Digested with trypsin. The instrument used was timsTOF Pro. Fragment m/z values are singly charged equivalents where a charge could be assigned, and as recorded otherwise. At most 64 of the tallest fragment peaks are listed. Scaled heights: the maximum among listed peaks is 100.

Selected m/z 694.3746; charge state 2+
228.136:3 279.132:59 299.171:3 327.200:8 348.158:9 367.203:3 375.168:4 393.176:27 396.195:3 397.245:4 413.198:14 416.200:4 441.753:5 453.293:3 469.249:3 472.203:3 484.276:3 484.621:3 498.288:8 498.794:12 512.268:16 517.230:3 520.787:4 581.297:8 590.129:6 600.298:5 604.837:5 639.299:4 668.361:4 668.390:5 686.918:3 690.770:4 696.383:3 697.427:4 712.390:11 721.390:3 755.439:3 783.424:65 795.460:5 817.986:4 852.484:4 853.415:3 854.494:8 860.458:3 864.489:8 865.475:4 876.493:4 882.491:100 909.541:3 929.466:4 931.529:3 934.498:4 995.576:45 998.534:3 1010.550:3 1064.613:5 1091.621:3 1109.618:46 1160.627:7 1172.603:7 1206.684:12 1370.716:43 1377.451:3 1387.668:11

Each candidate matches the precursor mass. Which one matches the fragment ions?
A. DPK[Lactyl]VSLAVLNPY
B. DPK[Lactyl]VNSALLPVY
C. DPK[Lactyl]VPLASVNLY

Selected: A, DPK[Lactyl]VSLAVLNPY. Count the b and y ions that match: 13 for A, 5 for B and 4 for C.

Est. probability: 0.85
Explained peaks:
- int(LN), 228.136
- y2, 279.132
- int(VLN), 327.200
- y3-H2O, 375.168
- y3, 393.176
- int(PK[Lactyl]V), 397.245
- b3, 413.198
- b8 2+, 441.753
- a4, 484.276
- b9 2+, 498.288
- b4, 512.268
- b5-H2O, 581.297
- b6, 712.390
- b7, 783.424
- a8, 854.494
- b8-H2O, 864.489
- b8-NH3, 865.475
- y8, 876.493
- b8, 882.491
- b9, 995.576
- b10-H2O, 1091.621
- b10, 1109.618
- b11, 1206.684